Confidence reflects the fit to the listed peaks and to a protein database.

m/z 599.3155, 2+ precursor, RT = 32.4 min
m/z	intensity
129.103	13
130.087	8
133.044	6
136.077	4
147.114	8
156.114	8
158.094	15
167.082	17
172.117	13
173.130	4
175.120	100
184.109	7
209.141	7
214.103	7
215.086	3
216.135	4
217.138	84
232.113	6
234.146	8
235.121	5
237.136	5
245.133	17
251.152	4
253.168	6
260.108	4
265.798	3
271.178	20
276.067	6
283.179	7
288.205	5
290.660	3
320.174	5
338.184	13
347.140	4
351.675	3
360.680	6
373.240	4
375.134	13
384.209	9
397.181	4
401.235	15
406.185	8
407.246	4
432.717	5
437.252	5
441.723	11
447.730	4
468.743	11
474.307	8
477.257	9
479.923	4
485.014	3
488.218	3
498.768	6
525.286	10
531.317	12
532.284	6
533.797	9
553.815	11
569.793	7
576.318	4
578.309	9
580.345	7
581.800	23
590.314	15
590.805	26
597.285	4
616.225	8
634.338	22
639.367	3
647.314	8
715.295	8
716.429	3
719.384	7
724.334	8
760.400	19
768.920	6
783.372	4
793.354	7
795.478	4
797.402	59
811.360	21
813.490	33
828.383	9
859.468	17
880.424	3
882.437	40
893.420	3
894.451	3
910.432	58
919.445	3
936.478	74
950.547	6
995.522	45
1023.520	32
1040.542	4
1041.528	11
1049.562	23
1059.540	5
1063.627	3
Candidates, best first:
1. MIRYC(+57.02)SVIR (secure, 99%)
Calculated monoisotopic mass: 1196.6158 Da; Precursor error: +0.5 ppm; Bonds covered: 8 of 8; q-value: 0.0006; Protein match: 60S ribosomal protein L3 (LOC113506956, A0A7E5WYP5); Observed mass: 1196.616 Da
Labelled peaks: y(1)+ 175.12, a(2)+ 217.14, y(7)-NH3+ 936.48, y(6)+ 797.40, b(7)+ 910.43, a(8)+ 995.52, a(7)+ 882.44, b(8)+ 1023.52, precursor-NH3++ 590.81, y(8)-NH3+ 1049.56, y(5)+ 634.34, b(6)+ 811.36, y(2)-NH3+ 271.18, b(2)+ 245.13, y(1)-NH3+ 158.09, precursor-H2O++ 590.31, b(3)+ 401.24, y(7)-NH3++ 468.74, y(8)-NH3++ 525.29, b(3)-NH3+ 384.21, y(8)++ 533.80, y(7)++ 477.26, b(6)++ 406.19, y(4)+ 474.31, b(5)+ 724.33, b(6)-H2O+ 793.35, immonium C(cam) 133.04, internal RY 320.17, y(2)+ 288.21, a(6)+ 783.37, b(6)-H2O++ 397.18, internal C(+57.02)SV 347.14, immonium Y 136.08, a(3)+ 373.24

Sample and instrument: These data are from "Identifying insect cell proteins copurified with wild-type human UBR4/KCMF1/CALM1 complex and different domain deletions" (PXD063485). Organism of origin: Trichoplusia ni. Recorded for this sample: strain: High Five cells; material: purified recombinant human UBR4/KCMF1/CALM1 complex with copurified insect proteins; extract: HisTrap affinity and size-exclusion purification. Enzymatic digestion was performed using trypsin. Acquisition details: instrument Orbitrap Exploris 480, fragmentation HCD.